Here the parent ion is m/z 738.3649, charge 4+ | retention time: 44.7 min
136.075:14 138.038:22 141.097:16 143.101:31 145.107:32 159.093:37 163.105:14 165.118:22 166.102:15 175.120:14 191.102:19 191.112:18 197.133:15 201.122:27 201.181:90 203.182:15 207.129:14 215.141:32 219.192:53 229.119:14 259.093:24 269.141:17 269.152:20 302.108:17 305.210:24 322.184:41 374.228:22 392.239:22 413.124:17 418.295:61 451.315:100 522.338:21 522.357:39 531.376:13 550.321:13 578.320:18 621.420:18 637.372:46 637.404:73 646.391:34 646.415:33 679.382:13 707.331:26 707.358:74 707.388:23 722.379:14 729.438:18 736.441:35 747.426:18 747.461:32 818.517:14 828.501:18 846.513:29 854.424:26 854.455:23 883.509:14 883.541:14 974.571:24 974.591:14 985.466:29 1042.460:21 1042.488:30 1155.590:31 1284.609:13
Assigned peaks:
  451.315 y1 +K[iTRAQ8plex]
  637.404 y2 +W
  392.239 b1 +[iTRAQ8plex]-S
  578.320 b2 +W
  707.358 b3 +E
  854.424 b4 +F
  985.466 b5 +M
  1042.488 b6 +G
  1155.590 b7 +L
  1284.609 b8 +E
  550.321 a2
  159.093 imm W
  305.210 whole tag
Peptide candidates:
#1 [iTRAQ8plex]-SWEFMGLEQNGEVTSNSIWK[iTRAQ8plex] - 99%
Mods: an iTRAQ 8-plex tag on the N-terminus and an iTRAQ 8-plex tag on K20
Formula: C118[13C]14H200N32[15N]2O40S
Monoisotopic mass: 2949.4792 Da
Precursor error: -16.5 ppm
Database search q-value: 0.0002
Taxon: Arachis hypogaea
Neutral mass: 2949.430 Da
Residues the ladder does not order: Q9-I18

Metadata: Taxon: Arachis hypogaea. Sample details: run type: fraction series; material: shell; extract: high-pH reversed-phase peptide fraction; itraq channels: mixed treatment conditions. Enzymatic digestion was performed using trypsin. The measurements were made on TripleTOF 5600.